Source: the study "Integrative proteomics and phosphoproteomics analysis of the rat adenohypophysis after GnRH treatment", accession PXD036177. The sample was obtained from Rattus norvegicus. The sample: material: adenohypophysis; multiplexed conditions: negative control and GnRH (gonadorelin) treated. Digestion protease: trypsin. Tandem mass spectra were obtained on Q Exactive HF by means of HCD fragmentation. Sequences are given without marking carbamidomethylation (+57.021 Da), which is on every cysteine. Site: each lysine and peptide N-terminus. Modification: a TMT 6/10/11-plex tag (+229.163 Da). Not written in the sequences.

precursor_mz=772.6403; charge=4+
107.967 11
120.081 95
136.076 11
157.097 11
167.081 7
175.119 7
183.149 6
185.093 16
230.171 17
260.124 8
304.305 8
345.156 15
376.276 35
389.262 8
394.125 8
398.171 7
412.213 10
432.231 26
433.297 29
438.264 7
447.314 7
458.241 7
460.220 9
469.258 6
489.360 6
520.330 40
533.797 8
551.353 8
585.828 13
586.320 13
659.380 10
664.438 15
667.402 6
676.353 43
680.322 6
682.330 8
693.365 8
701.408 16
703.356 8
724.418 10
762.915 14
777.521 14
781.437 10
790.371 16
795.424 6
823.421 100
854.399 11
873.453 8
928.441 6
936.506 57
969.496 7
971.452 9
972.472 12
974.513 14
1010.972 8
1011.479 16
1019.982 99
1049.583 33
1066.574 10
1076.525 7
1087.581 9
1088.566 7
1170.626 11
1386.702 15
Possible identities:
- SDPFFILPSFQSESSTPSTGGFSGK plus a sodium ion in place of a proton (+21.982 Da), site not determined - strong
Observed mass: 3086.532 Da
Peak labels: y1 376.276, y2 433.297, y3 520.330, y4 667.402, y5 724.418, y6 781.437, y9 1066.574, y9^2 533.797, y14^2 790.371, y15^2 854.399, y17^2 971.452, y18^2 1019.982, y19^2 1076.525, b2 432.231, b4 676.353, b5 823.421, b6 936.506, b7 1049.583, y18-H2O^2 1010.972, y18-NH3^2 1011.479, a5 795.424, PS-CO internal 157.097, PS-H2O internal 167.081, PS internal 185.093, PSFQ internal 460.220, F immonium 120.081, intact tag 230.171